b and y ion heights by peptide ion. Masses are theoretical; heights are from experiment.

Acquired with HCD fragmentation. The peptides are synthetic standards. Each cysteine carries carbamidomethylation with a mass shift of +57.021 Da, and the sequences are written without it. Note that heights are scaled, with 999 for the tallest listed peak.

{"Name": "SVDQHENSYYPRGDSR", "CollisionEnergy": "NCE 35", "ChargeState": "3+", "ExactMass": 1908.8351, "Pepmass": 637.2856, "msms": [[175.119, 60, "y1"], [187.108, 177, "b2"], [262.151, 999, "y2"], [284.130, 19, "b5(2+)"], [302.135, 77, "b3"], [344.180, 26, "y6(2+)"], [425.712, 14, "y7(2+)"], [430.193, 24, "b4"], [434.199, 24, "y4"], [507.244, 26, "y8(2+)"], [550.760, 207, "y9(2+)"], [567.252, 51, "b5"], [607.781, 134, "y10(2+)"], [612.252, 29, "b10(2+)"], [672.302, 228, "y11(2+)"], [696.295, 42, "b6"], [740.832, 230, "y12(2+)"], [804.861, 61, "y13(2+)"], [810.338, 13, "b7"], [824.853, 81, "b14(2+)"], [862.375, 157, "y14(2+)"], [897.370, 12, "b8"], [1100.512, 20, "y9"]]}

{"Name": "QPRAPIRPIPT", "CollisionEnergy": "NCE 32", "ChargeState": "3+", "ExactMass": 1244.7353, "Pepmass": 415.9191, "msms": [[120.066, 26, "y1"], [217.118, 734, "y2"], [226.119, 3, "b2"], [275.658, 11, "b5(2+)"], [382.220, 12, "b3"], [410.251, 611, "b7(2+)"], [427.255, 8, "y4"], [453.257, 19, "b4"], [458.777, 204, "b8(2+)"], [510.819, 21, "y9(2+)"], [515.319, 999, "b9(2+)"], [559.346, 164, "y10(2+)"], [563.846, 50, "b10(2+)"], [583.356, 40, "y5"], [663.394, 23, "b6"], [696.440, 14, "y6"], [793.493, 36, "y7"], [864.530, 14, "y8"], [916.548, 11, "b8"]]}

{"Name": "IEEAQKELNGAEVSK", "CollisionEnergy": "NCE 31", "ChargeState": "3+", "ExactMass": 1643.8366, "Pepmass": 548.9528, "msms": [[147.113, 135, "y1"], [234.145, 417, "y2"], [243.134, 711, "b2"], [333.213, 183, "y3"], [372.177, 65, "b3"], [414.709, 34, "b7(2+)"], [443.214, 33, "b4"], [462.256, 114, "y4"], [533.293, 56, "y5"], [537.793, 218, "y10(2+)"], [571.272, 14, "b5"], [590.314, 316, "y6"], [601.822, 98, "y11(2+)"], [637.341, 392, "y12(2+)"], [699.367, 62, "b6"], [701.862, 999, "y13(2+)"], [704.357, 373, "y7"], [706.357, 30, "b13(2+)"], [749.873, 11, "b14(2+)"], [766.384, 868, "y14(2+)"], [817.441, 308, "y8"], [828.410, 117, "b7"], [941.494, 47, "b8"], [946.484, 451, "y9"], [1074.579, 232, "y10"], [1202.638, 30, "y11"], [1273.675, 14, "y12"]]}